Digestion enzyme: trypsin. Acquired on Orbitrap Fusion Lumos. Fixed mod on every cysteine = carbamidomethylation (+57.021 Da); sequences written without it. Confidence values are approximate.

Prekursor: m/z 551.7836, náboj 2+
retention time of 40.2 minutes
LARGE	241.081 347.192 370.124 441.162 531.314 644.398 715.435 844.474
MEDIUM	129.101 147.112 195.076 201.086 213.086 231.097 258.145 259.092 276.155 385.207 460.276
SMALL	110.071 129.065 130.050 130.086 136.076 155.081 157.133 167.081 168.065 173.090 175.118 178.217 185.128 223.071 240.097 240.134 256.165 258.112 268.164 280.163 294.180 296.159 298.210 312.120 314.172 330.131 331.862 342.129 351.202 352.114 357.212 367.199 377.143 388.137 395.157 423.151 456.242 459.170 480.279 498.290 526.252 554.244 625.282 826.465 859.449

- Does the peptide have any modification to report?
  No modifications to list.

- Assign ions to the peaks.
  129.101 = y1-18, 130.086 = y1-17, 147.112 = y1, 157.133 = int AI-28, 173.090 = int EA-28, 185.128 = int AI, 201.086 = int EA, 231.097 = a2, 241.081 = b2-18, 256.165 = int AIA, 258.145 = y2-18, 259.092 = b2, 276.155 = y2, 296.159 = int EAI-18, 298.210 = int IAL, 312.120 = int EEA-18, 314.172 = int EAI, 330.131 = int EEA, 347.192 = y3, 370.124 = b3-18, 385.207 = int EAIA, 388.137 = b3, 441.162 = b4-18, 459.170 = b4, 460.276 = y4, 531.314 = y5, 554.244 = b5-18, 625.282 = b6-18, 644.398 = y6, 715.435 = y7, 826.465 = y8-18, 844.474 = y8

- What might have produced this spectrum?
  EEEAIALAEK
Confidence: almost certain, 99%

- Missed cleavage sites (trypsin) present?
  No.

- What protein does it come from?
  Ras-related protein Rab-27A (RAB27A, P51159), residues 145 to 154.

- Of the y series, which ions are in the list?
  y1, y2, y3, y4, y5, y6, y7 and y8.